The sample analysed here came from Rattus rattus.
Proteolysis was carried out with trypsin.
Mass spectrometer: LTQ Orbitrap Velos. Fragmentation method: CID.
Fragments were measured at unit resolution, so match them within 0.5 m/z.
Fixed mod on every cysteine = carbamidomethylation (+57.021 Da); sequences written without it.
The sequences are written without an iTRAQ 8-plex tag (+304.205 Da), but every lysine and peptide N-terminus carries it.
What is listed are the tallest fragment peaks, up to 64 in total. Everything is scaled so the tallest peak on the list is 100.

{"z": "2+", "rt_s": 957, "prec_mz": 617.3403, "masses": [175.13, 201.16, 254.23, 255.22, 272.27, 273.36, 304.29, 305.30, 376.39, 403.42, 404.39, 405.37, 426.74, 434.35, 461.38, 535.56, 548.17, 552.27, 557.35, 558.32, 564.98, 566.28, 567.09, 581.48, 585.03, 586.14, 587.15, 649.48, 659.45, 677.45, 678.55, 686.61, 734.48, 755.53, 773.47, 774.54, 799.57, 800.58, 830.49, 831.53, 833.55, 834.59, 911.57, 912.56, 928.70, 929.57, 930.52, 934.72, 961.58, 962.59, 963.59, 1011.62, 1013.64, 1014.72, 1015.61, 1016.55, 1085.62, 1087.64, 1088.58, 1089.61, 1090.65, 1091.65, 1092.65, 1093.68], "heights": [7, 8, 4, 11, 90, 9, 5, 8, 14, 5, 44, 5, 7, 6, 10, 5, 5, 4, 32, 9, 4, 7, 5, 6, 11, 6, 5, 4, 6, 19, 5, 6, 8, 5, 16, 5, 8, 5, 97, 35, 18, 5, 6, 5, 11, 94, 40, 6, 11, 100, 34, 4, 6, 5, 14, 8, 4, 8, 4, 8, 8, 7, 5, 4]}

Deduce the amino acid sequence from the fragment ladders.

The precursor has m/z 617.3403 and charge 2+, which gives a neutral mass of 1232.666 Da.

The y series is read from the C-terminus and starts from water plus a proton (19.018):
y1 175.13: +156.11 = R
y2 272.27: +97.14 = P
y 557.35: +285.08 = a gap that fits E + R, or V + W (order open)
y 773.47: +216.12 = a gap that fits D + T, or E + S (order open)
y 830.49: +57.02 = G
Taking the last y ion from MH+ leaves 403.18 = V with the terminal +304.21

b ladder as read from the N-terminus, with a proton (1.007) as the base:
b1 404.39: +403.38 = V with the terminal +304.21
b2 461.38: +56.99 = G
b4 677.45: +216.07 = a gap that fits D + T, or E + S (order open)
b5 734.48: +57.03 = G
b6 833.55: +99.07 = V
b7 962.59: +129.04 = E
Beyond the last b ion, up to the whole peptide (MH+, less water): 253.07 = a gap that fits P + R (order open)

So far the sequence reads VG(216.07 Da)GVEPR, with masses in place of the unread parts.

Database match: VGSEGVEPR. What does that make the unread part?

- SE: calculated 216.075, observed 216.07
Calculated mass 1232.667 Da; observed 1232.666 Da.

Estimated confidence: almost certain, 99%
Fragment ions:
175.13 → y1
272.27 → y2
557.35 → y5
773.47 → y7
830.49 → y8
404.39 → b1
461.38 → b2
677.45 → b4
734.48 → b5
833.55 → b6
962.59 → b7
254.23 → y2-H2O
255.22 → y2-NH3
755.53 → y7-H2O
659.45 → b4-H2O
376.39 → a1
649.48 → a4
405.37 → b1 isotope
558.32 → y5 isotope
678.55 → b4 isotope
774.54 → y7 isotope
831.53 → y8 isotope
834.59 → b6 isotope
963.59 → b7 isotope